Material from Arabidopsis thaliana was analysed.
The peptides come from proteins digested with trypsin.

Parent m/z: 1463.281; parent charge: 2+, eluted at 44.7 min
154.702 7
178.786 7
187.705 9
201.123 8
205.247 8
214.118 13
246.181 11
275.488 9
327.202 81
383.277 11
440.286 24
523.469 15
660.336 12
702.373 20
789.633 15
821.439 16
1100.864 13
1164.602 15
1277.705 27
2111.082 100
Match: NVLIFDLGGGTFDVSLLTIEEGIFEVK
Certainty: very likely, 90%
Other candidates: -
Molecular formula: C136H213N29O42 | Calculated mass: 2924.5423 Da | Bond coverage: 8 of 26 | Neutral mass: 2924.547 Da | Residues whose order the peaks leave open: N1-V2, F5-L7, G8-L16, T18-E20, E21-E25, V26-K27
Labelled peaks: 246.18: y2 | 821.44: y7 | 1164.60: y10 | 1277.71: y11 | 2111.08: y20 | 214.12: b2 | 327.20: b3 | 440.29: b4 | 201.12: int. SL